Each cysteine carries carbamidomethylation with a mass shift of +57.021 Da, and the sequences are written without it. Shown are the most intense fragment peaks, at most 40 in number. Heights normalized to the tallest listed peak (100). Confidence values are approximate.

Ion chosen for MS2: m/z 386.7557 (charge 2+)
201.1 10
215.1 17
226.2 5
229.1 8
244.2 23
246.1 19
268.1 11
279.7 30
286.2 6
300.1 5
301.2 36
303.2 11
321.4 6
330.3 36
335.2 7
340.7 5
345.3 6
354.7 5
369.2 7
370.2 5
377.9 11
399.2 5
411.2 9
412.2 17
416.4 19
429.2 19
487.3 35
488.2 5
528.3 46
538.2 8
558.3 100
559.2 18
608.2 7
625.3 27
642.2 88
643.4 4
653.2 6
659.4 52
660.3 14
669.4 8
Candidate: LTAAIKR, 99%
PTMs: none; Error: +0.2 ppm; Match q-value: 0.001; From protein: Small ribosomal subunit protein bS18 (rpsR, P21475); Measured neutral mass: 771.497 Da
Interpreted peaks:
201.1 10 n/a
215.1 17 b2
226.2 5 n/a
229.1 8 n/a
244.2 23 y4²⁺
246.1 19 n/a
268.1 11 b3-H2O
279.7 30 y5²⁺
286.2 6 n/a
300.1 5 n/a
301.2 36 n/a
303.2 11 y2
321.4 6 n/a
330.3 36 y6²⁺
335.2 7 n/a
340.7 5 n/a
345.3 6 n/a
354.7 5 n/a
369.2 7 n/a
370.2 5 n/a
377.9 11 parent-H2O²⁺
399.2 5 y3-NH3
411.2 9 n/a
412.2 17 n/a
416.4 19 n/a
429.2 19 n/a
487.3 35 y4
488.2 5 y4 M+1
528.3 46 n/a
538.2 8 n/a
558.3 100 y5
559.2 18 y5 M+1
608.2 7 n/a
625.3 27 n/a
642.2 88 n/a
643.4 4 n/a
653.2 6 n/a
659.4 52 y6
660.3 14 y6 M+1
669.4 8 n/a

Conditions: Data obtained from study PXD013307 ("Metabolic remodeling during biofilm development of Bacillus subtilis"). Sample species: Bacillus subtilis subsp. subtilis NCIB 3610 = ATCC 6051 = DSM 10. The sample: strain: NCIB 3610; material: pellicle biofilm cells; time: 32 h. Digest: trypsin. Frag. method: HCD. The fragment scans are low resolution (about ±0.5 m/z).